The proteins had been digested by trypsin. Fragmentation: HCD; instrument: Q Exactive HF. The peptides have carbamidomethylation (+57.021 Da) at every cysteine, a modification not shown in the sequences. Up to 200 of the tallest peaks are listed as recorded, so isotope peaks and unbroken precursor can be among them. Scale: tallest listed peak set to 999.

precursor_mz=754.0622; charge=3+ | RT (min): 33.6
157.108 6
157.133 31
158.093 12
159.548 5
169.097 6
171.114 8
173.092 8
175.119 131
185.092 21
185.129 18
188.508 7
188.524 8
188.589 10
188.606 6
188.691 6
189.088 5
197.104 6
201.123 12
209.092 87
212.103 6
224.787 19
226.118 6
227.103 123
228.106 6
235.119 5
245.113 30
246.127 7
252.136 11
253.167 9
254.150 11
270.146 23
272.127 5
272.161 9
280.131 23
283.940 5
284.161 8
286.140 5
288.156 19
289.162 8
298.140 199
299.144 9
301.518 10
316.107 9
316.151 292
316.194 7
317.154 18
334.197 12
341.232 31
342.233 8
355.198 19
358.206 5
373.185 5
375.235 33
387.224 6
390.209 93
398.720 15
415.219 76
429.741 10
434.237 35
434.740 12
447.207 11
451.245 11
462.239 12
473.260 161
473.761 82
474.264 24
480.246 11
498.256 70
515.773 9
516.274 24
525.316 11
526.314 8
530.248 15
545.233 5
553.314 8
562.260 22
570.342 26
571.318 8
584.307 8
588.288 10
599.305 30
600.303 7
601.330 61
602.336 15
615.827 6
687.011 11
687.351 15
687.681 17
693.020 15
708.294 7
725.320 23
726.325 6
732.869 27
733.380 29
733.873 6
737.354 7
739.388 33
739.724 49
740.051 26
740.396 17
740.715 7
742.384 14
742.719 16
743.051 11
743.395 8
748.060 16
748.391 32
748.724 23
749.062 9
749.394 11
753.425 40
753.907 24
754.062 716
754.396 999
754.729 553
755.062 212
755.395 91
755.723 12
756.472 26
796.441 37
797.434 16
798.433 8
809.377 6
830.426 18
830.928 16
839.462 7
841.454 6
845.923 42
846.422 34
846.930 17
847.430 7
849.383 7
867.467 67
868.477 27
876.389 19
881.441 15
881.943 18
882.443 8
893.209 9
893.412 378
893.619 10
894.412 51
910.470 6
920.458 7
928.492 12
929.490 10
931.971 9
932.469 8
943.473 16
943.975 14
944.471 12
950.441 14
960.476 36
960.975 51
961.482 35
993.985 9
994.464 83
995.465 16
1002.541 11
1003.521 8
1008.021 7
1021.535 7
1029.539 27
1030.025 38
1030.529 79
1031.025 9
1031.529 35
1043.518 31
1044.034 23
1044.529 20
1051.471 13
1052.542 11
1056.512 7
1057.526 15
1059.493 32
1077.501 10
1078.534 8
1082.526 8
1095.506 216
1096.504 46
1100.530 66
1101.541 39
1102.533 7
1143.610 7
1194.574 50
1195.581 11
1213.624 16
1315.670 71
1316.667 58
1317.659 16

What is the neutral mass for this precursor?
Evaluating 3 × (m/z − 1.00728) gives 2259.165 Da.

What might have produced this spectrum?
ALRGTAPEAYIGDSTRPETVR
Reliability: 99%

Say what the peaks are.
| m/z | ion |
|---|---|
| 157.108 | y1-H2O |
| 157.133 | a2 |
| 158.093 | y1-NH3 |
| 175.119 | y1 |
| 185.129 | b2 |
| 252.136 | int TAP-H2O |
| 270.146 | int TAP |
| 280.131 | int APE-H2O |
| 286.140 | int IGD |
| 298.140 | int APE |
| 299.144 | int APE+i |
| 334.197 | b7²⁺ |
| 341.232 | b3 |
| 342.233 | b3+i |
| 358.206 | y3-NH3 |
| 375.235 | y3 |
| 390.209 | b8-NH3²⁺ |
| 398.720 | b8²⁺ |
| 429.741 | y7²⁺ |
| 434.237 | b9²⁺ |
| 434.740 | b9²⁺+i |
| 473.260 | y8²⁺ |
| 473.761 | y8²⁺+i |
| 474.264 | y8²⁺+2i |
| 515.773 | b10²⁺ |
| 553.314 | b6-NH3 |
| 570.342 | b6 |
| 584.307 | y5-NH3 |
| 601.330 | y5 |
| 602.336 | y5+i |
| 615.827 | y11²⁺ |
| 732.869 | y13²⁺ |
| 748.060 | precursor-H2O³⁺ |
| 748.391 | precursor-NH3³⁺ |
| 748.724 | precursor-NH3³⁺+i |
| 749.062 | precursor-NH3³⁺+2i |
| 749.394 | precursor-NH3³⁺+3i |
| 754.062 | precursor³⁺ |
| 754.396 | precursor³⁺+i |
| 754.729 | precursor³⁺+2i |
| 755.062 | precursor³⁺+3i |
| 796.441 | b8 |
| 830.426 | b16²⁺ |
| 830.928 | b16²⁺+i |
| 841.454 | y7-NH3 |
| 845.923 | y15²⁺ |
| 846.422 | y15²⁺+i |
| 846.930 | y15²⁺+2i |
| 847.430 | y15²⁺+3i |
| 867.467 | b9 |
| 868.477 | b9+i |
| 881.441 | y16²⁺ |
| 881.943 | y16²⁺+i |
| 882.443 | y16²⁺+2i |
| 928.492 | y8-NH3 |
| 929.490 | y8-NH3+i |
| 931.971 | y17²⁺ |
| 932.469 | y17²⁺+i |
| 943.473 | b18²⁺ |
| 943.975 | b18²⁺+i |
| 944.471 | b18²⁺+2i |
| 960.476 | y18²⁺ |
| 960.975 | y18²⁺+i |
| 961.482 | y18²⁺+2i |
| 993.985 | b19²⁺ |
| 1002.541 | a10 |
| 1030.025 | y19-NH3²⁺ |
| 1030.529 | b10 |
| 1031.529 | b10+i |
| 1043.518 | b20²⁺ |
| 1100.530 | y10-NH3 |
| 1101.541 | y10-NH3+i |
| 1143.610 | b11 |
| 1213.624 | y11-NH3 |
| 1315.670 | b13 |
| 1316.667 | b13+i |

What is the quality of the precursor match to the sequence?
Since the calculated m/z is 754.0609, the error works out to +1.8 ppm.

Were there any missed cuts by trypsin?
Missed cleavage count: 1; located after R3.